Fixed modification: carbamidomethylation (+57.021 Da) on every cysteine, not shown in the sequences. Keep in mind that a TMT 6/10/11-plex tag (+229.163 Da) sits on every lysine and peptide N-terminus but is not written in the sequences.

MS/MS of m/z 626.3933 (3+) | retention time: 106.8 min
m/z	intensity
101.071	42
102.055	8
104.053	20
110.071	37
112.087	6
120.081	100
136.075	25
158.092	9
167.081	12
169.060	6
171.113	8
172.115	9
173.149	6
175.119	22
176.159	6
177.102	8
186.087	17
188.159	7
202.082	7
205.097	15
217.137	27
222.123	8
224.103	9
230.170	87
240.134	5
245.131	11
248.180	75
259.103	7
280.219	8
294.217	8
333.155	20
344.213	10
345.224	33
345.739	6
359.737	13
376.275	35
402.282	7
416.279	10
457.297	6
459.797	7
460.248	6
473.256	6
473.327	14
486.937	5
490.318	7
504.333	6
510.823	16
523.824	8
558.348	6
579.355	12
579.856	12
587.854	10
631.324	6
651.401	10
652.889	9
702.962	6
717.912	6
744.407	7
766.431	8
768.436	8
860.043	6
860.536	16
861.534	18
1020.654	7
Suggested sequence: NETGLLSSIKK (confidence 0.90)
PTMs: only the fixed ones
Calculated monoisotopic mass: 1876.1602 Da
Error: -1.1 ppm
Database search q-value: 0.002
Source protein: CTD small phosphatase-like protein 2 (Ctdspl2, Q8BG15)
Annotation:
102.055: Imm-E
230.170: tag ion
344.213: b1+
376.275: y1+
473.256: b2+
631.324: b4+
702.962: y9++
744.407: b5+

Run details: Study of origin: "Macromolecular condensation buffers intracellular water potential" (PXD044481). Sample: Mus musculus. Recorded for this sample: material: primary lung fibroblasts; tmt channels: control, hypoosmotic, hyperosmotic, low temperature, high temperature (duplicates) mixed in one run. Protein cleavage by trypsin. Instrument used: Q Exactive. Fragmentation used: HCD.